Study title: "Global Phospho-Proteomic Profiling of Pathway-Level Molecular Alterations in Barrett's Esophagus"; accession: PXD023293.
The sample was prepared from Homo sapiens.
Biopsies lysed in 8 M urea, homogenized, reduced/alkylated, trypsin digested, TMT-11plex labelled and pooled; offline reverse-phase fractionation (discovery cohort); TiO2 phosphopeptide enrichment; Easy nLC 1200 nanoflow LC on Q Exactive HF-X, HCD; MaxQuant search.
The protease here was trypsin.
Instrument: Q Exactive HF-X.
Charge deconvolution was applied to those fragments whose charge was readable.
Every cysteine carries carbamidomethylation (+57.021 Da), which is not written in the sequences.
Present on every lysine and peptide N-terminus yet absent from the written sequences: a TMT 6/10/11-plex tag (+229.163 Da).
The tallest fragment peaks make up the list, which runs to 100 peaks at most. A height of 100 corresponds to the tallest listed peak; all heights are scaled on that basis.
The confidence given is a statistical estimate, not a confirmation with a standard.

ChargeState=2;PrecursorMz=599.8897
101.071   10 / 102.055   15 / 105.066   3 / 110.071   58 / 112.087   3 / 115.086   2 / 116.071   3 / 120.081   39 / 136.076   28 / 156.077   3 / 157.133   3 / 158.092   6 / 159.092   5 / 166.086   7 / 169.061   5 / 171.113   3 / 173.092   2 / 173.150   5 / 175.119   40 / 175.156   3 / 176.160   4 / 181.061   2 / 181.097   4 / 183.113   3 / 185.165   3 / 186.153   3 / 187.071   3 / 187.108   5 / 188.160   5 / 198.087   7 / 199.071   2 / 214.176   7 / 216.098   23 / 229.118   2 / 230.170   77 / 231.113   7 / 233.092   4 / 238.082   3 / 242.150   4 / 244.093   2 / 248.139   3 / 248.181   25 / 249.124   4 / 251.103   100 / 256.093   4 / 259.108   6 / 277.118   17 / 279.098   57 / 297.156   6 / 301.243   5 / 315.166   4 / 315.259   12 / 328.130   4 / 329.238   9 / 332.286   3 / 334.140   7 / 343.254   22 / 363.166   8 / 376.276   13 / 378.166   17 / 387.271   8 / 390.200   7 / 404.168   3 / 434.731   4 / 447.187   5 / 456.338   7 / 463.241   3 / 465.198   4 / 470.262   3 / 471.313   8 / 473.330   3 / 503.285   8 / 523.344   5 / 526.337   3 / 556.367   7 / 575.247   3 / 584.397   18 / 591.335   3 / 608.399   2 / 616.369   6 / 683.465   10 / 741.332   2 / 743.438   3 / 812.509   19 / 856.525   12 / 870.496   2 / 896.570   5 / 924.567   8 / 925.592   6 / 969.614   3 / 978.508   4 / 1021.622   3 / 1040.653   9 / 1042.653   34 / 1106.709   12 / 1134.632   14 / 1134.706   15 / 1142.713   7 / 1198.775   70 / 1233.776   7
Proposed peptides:
1) ILQVELVR 90%
PTMs: only the fixed ones
Formula: C52[13C]4H100N13[15N]O14
Monoisotopic mass: 1197.7648 Da
Intensity explained: 31%
Cleavages seen: 7 of 7
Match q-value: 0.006
Species: Homo sapiens
Residues the ladder does not order: none
Marked peaks: y1 at 175.119 | y3 at 387.271 | y6 at 743.438 | y7 at 856.525 | b1 at 343.254 | b2 at 456.338 | b3 at 584.397 | b4 at 683.465 | b5 at 812.509 | b6 at 925.592 | y1-17 at 158.092 | a1 at 315.259 | parent at 1198.775 | imm(Q) at 101.071 | imm(E) at 102.055 | imm(R-17) at 112.087 | tag ion at 230.170